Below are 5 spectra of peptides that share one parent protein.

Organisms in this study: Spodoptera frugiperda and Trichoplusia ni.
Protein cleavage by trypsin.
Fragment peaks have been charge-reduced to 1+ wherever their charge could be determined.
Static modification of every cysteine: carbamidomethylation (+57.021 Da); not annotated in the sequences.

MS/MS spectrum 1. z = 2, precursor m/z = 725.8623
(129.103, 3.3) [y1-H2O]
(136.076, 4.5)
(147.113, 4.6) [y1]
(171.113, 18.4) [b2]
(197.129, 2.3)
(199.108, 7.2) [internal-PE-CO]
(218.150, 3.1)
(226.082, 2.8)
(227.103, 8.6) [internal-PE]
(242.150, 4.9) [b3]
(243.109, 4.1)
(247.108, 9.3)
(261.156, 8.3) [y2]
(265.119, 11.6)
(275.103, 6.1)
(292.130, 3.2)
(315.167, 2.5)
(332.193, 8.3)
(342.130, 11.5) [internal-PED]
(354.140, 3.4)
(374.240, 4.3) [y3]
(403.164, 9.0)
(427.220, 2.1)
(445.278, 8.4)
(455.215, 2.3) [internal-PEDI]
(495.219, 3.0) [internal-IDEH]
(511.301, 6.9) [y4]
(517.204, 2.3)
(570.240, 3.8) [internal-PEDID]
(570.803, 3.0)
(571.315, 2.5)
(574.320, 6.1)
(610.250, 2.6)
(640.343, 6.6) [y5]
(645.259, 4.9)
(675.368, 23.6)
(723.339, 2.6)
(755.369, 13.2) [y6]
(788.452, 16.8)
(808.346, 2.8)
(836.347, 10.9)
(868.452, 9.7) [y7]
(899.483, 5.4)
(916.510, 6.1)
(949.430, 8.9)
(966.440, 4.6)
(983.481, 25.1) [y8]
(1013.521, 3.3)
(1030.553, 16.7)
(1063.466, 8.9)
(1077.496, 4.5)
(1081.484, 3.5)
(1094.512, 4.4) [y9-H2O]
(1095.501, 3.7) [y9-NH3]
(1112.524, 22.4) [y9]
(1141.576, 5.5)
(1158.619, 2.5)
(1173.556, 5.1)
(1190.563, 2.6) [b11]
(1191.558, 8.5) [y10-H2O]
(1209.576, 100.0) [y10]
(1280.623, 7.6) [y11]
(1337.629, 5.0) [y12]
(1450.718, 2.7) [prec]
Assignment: LGAPEDIDEHLNK
Confidence in the match: secure, 99%
Also possible: none found

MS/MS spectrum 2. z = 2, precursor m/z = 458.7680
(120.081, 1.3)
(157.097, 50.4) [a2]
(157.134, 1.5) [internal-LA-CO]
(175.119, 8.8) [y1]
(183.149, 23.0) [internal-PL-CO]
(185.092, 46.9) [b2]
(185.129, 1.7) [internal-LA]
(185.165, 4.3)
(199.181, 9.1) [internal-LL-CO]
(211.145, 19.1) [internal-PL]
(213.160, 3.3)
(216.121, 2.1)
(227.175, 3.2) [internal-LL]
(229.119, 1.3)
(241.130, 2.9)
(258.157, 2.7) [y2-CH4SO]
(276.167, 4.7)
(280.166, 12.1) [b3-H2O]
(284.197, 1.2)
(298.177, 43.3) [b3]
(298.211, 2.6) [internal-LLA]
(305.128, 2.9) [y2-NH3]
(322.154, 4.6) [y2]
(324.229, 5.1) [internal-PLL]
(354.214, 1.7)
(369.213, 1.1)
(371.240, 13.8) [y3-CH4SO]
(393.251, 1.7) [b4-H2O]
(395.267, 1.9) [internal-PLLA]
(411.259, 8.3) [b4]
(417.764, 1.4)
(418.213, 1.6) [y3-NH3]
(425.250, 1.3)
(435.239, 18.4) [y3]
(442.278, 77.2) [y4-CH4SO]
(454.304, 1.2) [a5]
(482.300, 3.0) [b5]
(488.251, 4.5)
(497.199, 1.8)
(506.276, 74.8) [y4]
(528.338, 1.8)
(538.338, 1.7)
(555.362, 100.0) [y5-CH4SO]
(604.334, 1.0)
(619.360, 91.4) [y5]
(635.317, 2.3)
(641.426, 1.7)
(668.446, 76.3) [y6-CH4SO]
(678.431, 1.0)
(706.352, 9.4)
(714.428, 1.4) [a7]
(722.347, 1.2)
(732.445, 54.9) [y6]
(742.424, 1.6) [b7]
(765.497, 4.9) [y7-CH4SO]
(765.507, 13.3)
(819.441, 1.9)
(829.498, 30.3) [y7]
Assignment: SPLLAIM[Oxidation]R
Confidence in the match: secure, 99%
Also possible: none found

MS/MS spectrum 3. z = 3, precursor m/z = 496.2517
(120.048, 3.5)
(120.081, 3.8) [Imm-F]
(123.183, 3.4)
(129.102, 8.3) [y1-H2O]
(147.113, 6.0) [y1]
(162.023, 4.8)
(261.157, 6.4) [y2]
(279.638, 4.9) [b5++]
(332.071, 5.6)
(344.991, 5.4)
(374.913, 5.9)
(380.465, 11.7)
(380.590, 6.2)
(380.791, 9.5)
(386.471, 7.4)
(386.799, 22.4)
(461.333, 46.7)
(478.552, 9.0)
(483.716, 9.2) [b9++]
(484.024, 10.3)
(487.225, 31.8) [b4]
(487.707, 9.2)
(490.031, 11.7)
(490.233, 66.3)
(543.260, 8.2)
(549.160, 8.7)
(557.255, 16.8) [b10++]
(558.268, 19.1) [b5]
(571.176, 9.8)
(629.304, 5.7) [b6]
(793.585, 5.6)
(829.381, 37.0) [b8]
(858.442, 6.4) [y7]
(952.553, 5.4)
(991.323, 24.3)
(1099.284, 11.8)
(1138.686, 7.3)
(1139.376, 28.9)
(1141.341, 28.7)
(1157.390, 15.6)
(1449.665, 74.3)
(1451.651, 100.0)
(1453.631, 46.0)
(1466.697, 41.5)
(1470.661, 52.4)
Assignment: RSQDAAAEHFLNK
Confidence in the match: secure, 99%
Also possible: none found

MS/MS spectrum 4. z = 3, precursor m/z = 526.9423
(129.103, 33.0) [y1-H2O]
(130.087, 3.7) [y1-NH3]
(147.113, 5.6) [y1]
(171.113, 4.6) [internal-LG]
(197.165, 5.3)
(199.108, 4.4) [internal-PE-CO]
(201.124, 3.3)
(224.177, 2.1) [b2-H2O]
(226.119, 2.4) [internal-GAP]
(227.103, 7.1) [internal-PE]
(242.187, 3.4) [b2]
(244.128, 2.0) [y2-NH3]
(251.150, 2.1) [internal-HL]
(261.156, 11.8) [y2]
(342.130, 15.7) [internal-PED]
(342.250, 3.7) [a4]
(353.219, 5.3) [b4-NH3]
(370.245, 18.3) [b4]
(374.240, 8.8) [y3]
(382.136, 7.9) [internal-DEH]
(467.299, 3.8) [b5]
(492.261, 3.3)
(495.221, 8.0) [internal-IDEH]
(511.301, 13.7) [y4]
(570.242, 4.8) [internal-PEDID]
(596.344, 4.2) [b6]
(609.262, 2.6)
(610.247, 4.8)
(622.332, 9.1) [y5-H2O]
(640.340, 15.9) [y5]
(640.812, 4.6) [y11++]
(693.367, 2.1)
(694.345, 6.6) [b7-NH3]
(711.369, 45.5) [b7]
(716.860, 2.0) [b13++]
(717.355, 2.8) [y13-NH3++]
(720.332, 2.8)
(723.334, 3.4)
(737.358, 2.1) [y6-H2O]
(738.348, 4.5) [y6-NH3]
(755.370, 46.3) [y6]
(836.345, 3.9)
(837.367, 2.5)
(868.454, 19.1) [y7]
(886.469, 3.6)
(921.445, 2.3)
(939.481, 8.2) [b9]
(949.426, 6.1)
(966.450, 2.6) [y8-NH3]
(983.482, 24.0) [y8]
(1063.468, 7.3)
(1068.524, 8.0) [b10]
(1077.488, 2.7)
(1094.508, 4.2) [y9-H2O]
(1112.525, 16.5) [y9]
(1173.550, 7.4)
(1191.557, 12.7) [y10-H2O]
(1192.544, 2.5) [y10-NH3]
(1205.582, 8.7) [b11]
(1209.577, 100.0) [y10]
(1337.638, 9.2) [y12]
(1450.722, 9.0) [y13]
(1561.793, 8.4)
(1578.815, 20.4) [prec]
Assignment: KLGAPEDIDEHLNK
Confidence in the match: secure, 99%
Also possible: none found

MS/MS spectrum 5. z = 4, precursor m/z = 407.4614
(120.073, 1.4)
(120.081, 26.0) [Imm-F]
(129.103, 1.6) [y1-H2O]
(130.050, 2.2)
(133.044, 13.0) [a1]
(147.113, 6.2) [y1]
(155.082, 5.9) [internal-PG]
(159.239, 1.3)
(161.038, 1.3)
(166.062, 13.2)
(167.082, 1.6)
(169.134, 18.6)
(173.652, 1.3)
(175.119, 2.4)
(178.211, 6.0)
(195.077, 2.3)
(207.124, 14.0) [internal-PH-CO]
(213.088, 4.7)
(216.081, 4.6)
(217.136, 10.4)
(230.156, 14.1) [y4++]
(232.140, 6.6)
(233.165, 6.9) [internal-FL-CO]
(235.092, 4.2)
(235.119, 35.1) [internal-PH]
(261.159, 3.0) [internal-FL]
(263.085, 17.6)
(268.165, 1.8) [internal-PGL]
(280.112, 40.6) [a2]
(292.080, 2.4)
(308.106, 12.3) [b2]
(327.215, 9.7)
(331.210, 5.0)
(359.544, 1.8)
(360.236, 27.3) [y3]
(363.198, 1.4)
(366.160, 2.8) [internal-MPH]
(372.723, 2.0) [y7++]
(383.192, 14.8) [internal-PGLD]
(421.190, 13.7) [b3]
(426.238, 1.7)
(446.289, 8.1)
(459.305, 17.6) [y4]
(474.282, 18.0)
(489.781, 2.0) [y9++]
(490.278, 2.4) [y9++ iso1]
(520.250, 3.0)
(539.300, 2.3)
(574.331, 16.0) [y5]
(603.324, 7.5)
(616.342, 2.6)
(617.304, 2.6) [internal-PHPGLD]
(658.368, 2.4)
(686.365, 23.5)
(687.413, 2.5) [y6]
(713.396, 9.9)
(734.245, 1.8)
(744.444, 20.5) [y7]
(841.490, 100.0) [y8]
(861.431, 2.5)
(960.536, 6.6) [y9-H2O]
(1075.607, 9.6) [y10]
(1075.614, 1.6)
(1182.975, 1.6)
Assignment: CFLMPHPGLDVGRK
Confidence in the match: secure, 99%
Also possible: none found

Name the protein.
Atlastin-like isoform X1 (LOC113501762, A0A7E5WDP5, Trichoplusia ni).

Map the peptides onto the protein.
CFLMPHPGLDVGRK (250-263), KLGAPEDIDEHLNK (390-403), LGAPEDIDEHLNK (391-403), RSQDAAAEHFLNK (542-554), SPLLAIMR (755-762).

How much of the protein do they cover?
6% of the protein: 49 of 770 residues.